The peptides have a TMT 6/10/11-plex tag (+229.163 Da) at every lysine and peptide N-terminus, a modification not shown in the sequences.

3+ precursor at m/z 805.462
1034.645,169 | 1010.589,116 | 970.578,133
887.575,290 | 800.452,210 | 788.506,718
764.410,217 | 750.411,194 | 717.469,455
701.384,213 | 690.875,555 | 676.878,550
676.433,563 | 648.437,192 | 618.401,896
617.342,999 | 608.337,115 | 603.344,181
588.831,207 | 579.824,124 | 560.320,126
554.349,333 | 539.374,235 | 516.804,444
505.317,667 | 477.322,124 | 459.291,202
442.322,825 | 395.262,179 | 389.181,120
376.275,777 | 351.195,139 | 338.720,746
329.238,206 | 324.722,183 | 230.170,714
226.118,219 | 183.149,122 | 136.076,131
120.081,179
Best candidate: VLPHLQDSGGFFVAVLEK (high)
Molecular formula: C108[13C]8H182N24[15N]2O29
Calculated mass: 2413.3775 Da
Bond coverage: 17 of 17
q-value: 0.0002
Protein match: tRNA (cytosine(34)-C(5))-methyltransferase (Nsun2, Q9W4M9)
Location: 414-431
Protein's organism: Drosophila melanogaster
Residues the ladder does not order: none
Fragment annotation:
1034.645,169 <y7> | 1010.589,116 <n/a> | 970.578,133 <n/a>
887.575,290 <y6> | 800.452,210 <n/a> | 788.506,718 <y5>
764.410,217 <b12^2> | 750.411,194 <n/a> | 717.469,455 <y4>
701.384,213 <n/a> | 690.875,555 <b11^2> | 676.878,550 <n/a>
676.433,563 <b4> | 648.437,192 <a4> | 618.401,896 <y3>
617.342,999 <b10^2> | 608.337,115 <b10-18^2> | 603.344,181 <n/a>
588.831,207 <b9^2> | 579.824,124 <b9-18^2> | 560.320,126 <b8^2>
554.349,333 <n/a> | 539.374,235 <b3> | 516.804,444 <b7^2>
505.317,667 <y2> | 477.322,124 <n/a> | 459.291,202 <b6^2>
442.322,825 <b2> | 395.262,179 <b5^2> | 389.181,120 <n/a>
376.275,777 <y1> | 351.195,139 <n/a> | 338.720,746 <b4^2>
329.238,206 <b1> | 324.722,183 <n/a> | 230.170,714 <whole tag>
226.118,219 <n/a> | 183.149,122 <n/a> | 136.076,131 <n/a>
120.081,179 <Imm-F>

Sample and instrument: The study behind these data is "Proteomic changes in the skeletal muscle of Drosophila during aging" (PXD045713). The analysed material came from Drosophila melanogaster. The study asks how the skeletal muscle proteome of Drosophila changes with age, as part of work on the ubiquitin-conjugating enzyme UBE2D/eff in proteostasis. Thoraces from young (1-week) and old (8-week) male w1118 flies (5 biological replicates each) were TMT-labelled, pooled and fractionated, so every run holds all samples. The digestion used trypsin. These are HCD spectra acquired on Orbitrap Fusion.